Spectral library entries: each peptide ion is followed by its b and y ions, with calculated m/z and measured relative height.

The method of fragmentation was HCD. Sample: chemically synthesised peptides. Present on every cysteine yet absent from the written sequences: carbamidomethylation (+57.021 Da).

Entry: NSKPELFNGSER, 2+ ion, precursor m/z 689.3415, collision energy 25
[
Mz 175.119; y 0.020; assignment y_1
Mz 202.082; y 0.060; assignment b_2
Mz 330.177; y 0.090; assignment b_3
Mz 448.215; y 0.010; assignment y_4
Mz 524.757; y 0.060; assignment y_9²⁺
Mz 556.273; y 0.010; assignment b_5
Mz 562.258; y 0.030; assignment y_5
Mz 588.804; y 0.190; assignment y_10²⁺
Mz 632.320; y 0.050; assignment y_11²⁺
Mz 669.357; y 0.020; assignment b_6
Mz 709.326; y 0.050; assignment y_6
Mz 822.410; y 0.040; assignment y_7
Mz 951.453; y 0.030; assignment y_8
Mz 1048.506; y 1.000; assignment y_9
Mz 1176.601; y 0.010; assignment y_10
]

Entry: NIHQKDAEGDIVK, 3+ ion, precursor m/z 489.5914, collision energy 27
[
Mz 147.113; y 0.160; assignment y_1
Mz 228.134; y 0.070; assignment b_2
Mz 246.181; y 0.050; assignment y_2
Mz 359.265; y 0.080; assignment y_3
Mz 365.193; y 0.060; assignment b_3
Mz 366.200; y 0.020; assignment y_7²⁺
Mz 368.690; y 0.070; assignment b_6²⁺
Mz 404.209; y 0.050; assignment b_7²⁺
Mz 468.730; y 0.030; assignment b_8²⁺
Mz 487.761; y 0.030; assignment y_9²⁺
Mz 493.252; y 0.030; assignment b_4
Mz 497.241; y 0.020; assignment b_9²⁺
Mz 531.314; y 0.140; assignment y_5
Mz 551.791; y 0.080; assignment y_10²⁺
Mz 554.755; y 0.240; assignment b_10²⁺
Mz 611.297; y 0.160; assignment b_11²⁺
Mz 620.320; y 1.000; assignment y_11²⁺
Mz 660.356; y 0.110; assignment y_6
Mz 660.831; y 0.030; assignment b_12²⁺
Mz 676.862; y 0.030; assignment y_12²⁺
Mz 731.393; y 0.100; assignment y_7
Mz 736.374; y 0.010; assignment b_6
Mz 846.420; y 0.070; assignment y_8
Mz 974.515; y 0.040; assignment y_9
Mz 1102.574; y 0.010; assignment y_10
Mz 1108.502; y 0.020; assignment b_10
Mz 1221.586; y 0.010; assignment b_11
]

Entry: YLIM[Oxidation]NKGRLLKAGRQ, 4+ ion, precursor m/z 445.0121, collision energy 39
[
Mz 147.076; y 0.962; assignment y_1
Mz 277.155; y 0.113; assignment b_2
Mz 280.169; y 0.057; assignment y_5²⁺
Mz 360.199; y 0.264; assignment y_3
Mz 390.210; y 0.132; assignment b_6²⁺
Mz 414.258; y 0.057; assignment y_11³⁺
Mz 431.236; y 0.755; assignment y_4
Mz 463.270; y 0.189; assignment y_12³⁺
Mz 471.304; y 0.057; assignment y_8²⁺
Mz 499.815; y 0.642; assignment y_9²⁺
Mz 500.965; y 0.151; assignment y_13³⁺
Mz 537.274; y 0.038; assignment b_4
Mz 559.331; y 0.396; assignment y_5
Mz 563.862; y 0.453; assignment y_10²⁺
Mz 620.883; y 1.000; assignment y_11²⁺
Mz 672.415; y 0.113; assignment y_6
Mz 694.401; y 0.321; assignment y_12²⁺
Mz 750.943; y 0.038; assignment y_13²⁺
Mz 785.499; y 0.151; assignment y_7
]

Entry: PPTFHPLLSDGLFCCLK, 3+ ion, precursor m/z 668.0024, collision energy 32
[
Mz 147.113; y 0.070; assignment y_1
Mz 195.113; y 0.020; assignment b_2
Mz 260.197; y 0.050; assignment y_2
Mz 290.648; y 0.140; assignment b_5²⁺
Mz 296.160; y 0.030; assignment b_3
Mz 339.174; y 0.250; assignment b_6²⁺
Mz 364.167; y 0.060; assignment y_5²⁺
Mz 395.716; y 0.540; assignment b_7²⁺
Mz 420.228; y 0.150; assignment y_3
Mz 420.709; y 0.010; assignment y_6²⁺
Mz 443.229; y 0.070; assignment b_4
Mz 452.258; y 0.210; assignment b_8²⁺
Mz 495.774; y 0.040; assignment b_9²⁺
Mz 553.287; y 0.170; assignment b_10²⁺
Mz 580.288; y 1.000; assignment b_5
Mz 581.798; y 0.180; assignment b_11²⁺
Mz 638.340; y 0.070; assignment b_12²⁺
Mz 677.341; y 0.030; assignment b_6
Mz 711.860; y 0.110; assignment y_12²⁺
Mz 727.327; y 0.460; assignment y_5
Mz 780.389; y 0.030; assignment y_13²⁺
Mz 790.425; y 0.150; assignment b_7
Mz 840.411; y 0.070; assignment y_6
Mz 897.432; y 0.350; assignment y_7
Mz 903.509; y 0.060; assignment b_8
Mz 952.974; y 0.200; assignment y_16²⁺
Mz 990.541; y 0.010; assignment b_9
Mz 1012.459; y 0.200; assignment y_8
Mz 1099.491; y 0.500; assignment y_9
Mz 1105.568; y 0.020; assignment b_10
Mz 1162.589; y 0.080; assignment b_11
Mz 1212.575; y 0.290; assignment y_10
Mz 1275.673; y 0.030; assignment b_12
Mz 1325.659; y 0.040; assignment y_11
Mz 1422.712; y 0.110; assignment y_12
]

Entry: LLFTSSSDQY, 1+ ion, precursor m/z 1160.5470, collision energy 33
[
Mz 182.081; y 0.020; assignment y_1
Mz 227.175; y 1.000; assignment b_2
Mz 310.140; y 0.270; assignment y_2
Mz 374.244; y 0.480; assignment b_3
Mz 425.167; y 0.080; assignment y_3
Mz 475.292; y 0.310; assignment b_4
Mz 512.199; y 0.060; assignment y_4
Mz 562.324; y 0.120; assignment b_5
Mz 599.231; y 0.070; assignment y_5
Mz 649.356; y 0.050; assignment b_6
Mz 686.263; y 0.100; assignment y_6
Mz 787.310; y 0.090; assignment y_7
Mz 851.415; y 0.120; assignment b_8
Mz 934.379; y 0.090; assignment y_8
Mz 979.473; y 0.050; assignment b_9
]

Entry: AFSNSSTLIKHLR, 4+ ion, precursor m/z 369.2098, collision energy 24
[
Mz 175.119; y 0.210; assignment y_1
Mz 213.135; y 0.120; assignment y_3²⁺
Mz 219.113; y 0.370; assignment b_2
Mz 260.513; y 0.030; assignment y_6³⁺
Mz 277.182; y 0.120; assignment y_4²⁺
Mz 288.203; y 0.130; assignment y_2
Mz 294.196; y 0.050; assignment y_7³⁺
Mz 306.145; y 0.100; assignment b_3
Mz 323.206; y 0.020; assignment y_8³⁺
Mz 333.724; y 0.320; assignment y_5²⁺
Mz 352.217; y 0.040; assignment y_9³⁺
Mz 390.266; y 0.400; assignment y_6²⁺
Mz 419.242; y 0.030; assignment y_11³⁺
Mz 420.188; y 0.050; assignment b_4
Mz 425.262; y 0.790; assignment y_3
Mz 440.790; y 1.000; assignment y_7²⁺
Mz 468.265; y 0.020; assignment y_12³⁺
Mz 484.306; y 0.550; assignment y_8²⁺
Mz 507.220; y 0.100; assignment b_5
Mz 527.822; y 0.820; assignment y_9²⁺
Mz 553.357; y 0.730; assignment y_4
Mz 584.844; y 0.390; assignment y_10²⁺
Mz 628.359; y 0.300; assignment y_11²⁺
Mz 666.441; y 0.510; assignment y_5
Mz 779.525; y 0.100; assignment y_6
Mz 880.573; y 0.050; assignment y_7
Mz 967.605; y 0.020; assignment y_8
]

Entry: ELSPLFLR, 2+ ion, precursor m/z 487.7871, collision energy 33
[
Mz 175.119; y 0.160; assignment y_1
Mz 243.134; y 0.290; assignment b_2
Mz 274.681; y 0.010; assignment y_4²⁺
Mz 288.203; y 0.240; assignment y_2
Mz 323.208; y 0.790; assignment y_5²⁺
Mz 330.166; y 0.020; assignment b_3
Mz 366.724; y 0.110; assignment y_6²⁺
Mz 435.271; y 0.600; assignment y_3
Mz 548.355; y 0.410; assignment y_4
Mz 645.408; y 1.000; assignment y_5
Mz 732.440; y 0.770; assignment y_6
Mz 845.524; y 0.020; assignment y_7
]

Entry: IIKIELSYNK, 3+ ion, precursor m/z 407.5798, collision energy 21
[
Mz 147.113; y 0.030; assignment y_1
Mz 227.175; y 0.060; assignment b_2
Mz 256.129; y 0.040; assignment y_4²⁺
Mz 261.156; y 0.040; assignment y_2
Mz 299.202; y 0.020; assignment b_5²⁺
Mz 312.671; y 0.020; assignment y_5²⁺
Mz 355.270; y 0.030; assignment b_3
Mz 355.744; y 0.040; assignment b_6²⁺
Mz 424.219; y 0.080; assignment y_3
Mz 497.782; y 0.680; assignment y_8²⁺
Mz 511.251; y 0.250; assignment y_4
Mz 554.324; y 1.000; assignment y_9²⁺
Mz 597.397; y 0.090; assignment b_5
Mz 624.335; y 0.070; assignment y_5
Mz 710.481; y 0.020; assignment b_6
Mz 753.378; y 0.060; assignment y_6
Mz 866.462; y 0.140; assignment y_7
]

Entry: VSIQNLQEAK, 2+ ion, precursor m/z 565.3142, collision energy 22
[
Mz 147.113; y 0.140; assignment y_1
Mz 187.108; y 0.320; assignment b_2
Mz 218.150; y 0.170; assignment y_2
Mz 300.192; y 0.070; assignment b_3
Mz 347.193; y 0.220; assignment y_3
Mz 415.722; y 0.140; assignment y_7²⁺
Mz 428.250; y 0.170; assignment b_4
Mz 472.264; y 1.000; assignment y_8²⁺
Mz 475.251; y 0.280; assignment y_4
Mz 515.780; y 0.320; assignment y_9²⁺
Mz 542.293; y 0.050; assignment b_5
Mz 588.335; y 0.180; assignment y_5
Mz 655.377; y 0.080; assignment b_6
Mz 702.378; y 0.660; assignment y_6
Mz 783.436; y 0.050; assignment b_7
Mz 830.437; y 0.830; assignment y_7
Mz 912.479; y 0.060; assignment b_8
Mz 943.521; y 0.400; assignment y_8
Mz 983.516; y 0.040; assignment b_9
Mz 1030.553; y 0.330; assignment y_9
]

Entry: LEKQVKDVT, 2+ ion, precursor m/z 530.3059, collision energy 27
[
Mz 120.066; y 0.150; assignment y_1
Mz 219.134; y 0.100; assignment y_2
Mz 243.134; y 0.290; assignment b_2
Mz 334.161; y 0.020; assignment y_3
Mz 363.729; y 0.030; assignment b_6²⁺
Mz 371.229; y 0.040; assignment b_3
Mz 409.243; y 0.650; assignment y_7²⁺
Mz 421.243; y 0.310; assignment b_7²⁺
Mz 462.256; y 0.220; assignment y_4
Mz 470.777; y 1.000; assignment b_8²⁺
Mz 473.764; y 0.220; assignment y_8²⁺
Mz 499.287; y 0.160; assignment b_4
Mz 561.324; y 0.150; assignment y_5
Mz 598.356; y 0.200; assignment b_5
Mz 689.383; y 0.210; assignment y_6
Mz 726.451; y 0.110; assignment b_6
Mz 817.478; y 0.380; assignment y_7
Mz 841.478; y 0.160; assignment b_7
Mz 940.546; y 0.140; assignment b_8
Mz 946.520; y 0.060; assignment y_8
]